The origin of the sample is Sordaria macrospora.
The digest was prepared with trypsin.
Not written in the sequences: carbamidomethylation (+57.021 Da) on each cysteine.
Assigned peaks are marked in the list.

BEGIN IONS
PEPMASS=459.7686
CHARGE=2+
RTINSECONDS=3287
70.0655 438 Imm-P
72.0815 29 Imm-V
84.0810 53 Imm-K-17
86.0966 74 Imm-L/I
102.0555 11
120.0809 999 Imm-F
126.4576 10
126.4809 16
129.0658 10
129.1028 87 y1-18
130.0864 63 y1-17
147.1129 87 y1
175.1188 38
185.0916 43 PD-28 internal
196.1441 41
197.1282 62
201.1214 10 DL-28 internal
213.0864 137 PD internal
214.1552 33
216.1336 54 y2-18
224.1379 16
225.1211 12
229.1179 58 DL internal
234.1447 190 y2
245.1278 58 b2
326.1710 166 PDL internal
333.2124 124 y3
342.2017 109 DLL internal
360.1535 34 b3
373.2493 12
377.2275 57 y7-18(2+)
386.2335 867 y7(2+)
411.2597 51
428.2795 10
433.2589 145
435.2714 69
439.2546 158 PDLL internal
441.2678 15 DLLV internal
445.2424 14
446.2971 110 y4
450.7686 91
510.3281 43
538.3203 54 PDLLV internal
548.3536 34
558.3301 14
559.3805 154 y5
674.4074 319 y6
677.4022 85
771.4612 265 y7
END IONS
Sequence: FPDLLVSK
Confidence: very high
Modified residues: none
Molecular formula: C44H71N9O12
Calculated monoisotopic mass: 917.5222 Da
Cleavages seen: 7 of 7
Source protein: Enoyl reductase (ER) domain-containing protein (SMACR_00250, A0A8S9A423)
Protein's organism: Sordaria macrospora
Cleavage: one end was not made by the enzyme
Stretches of unproven order: none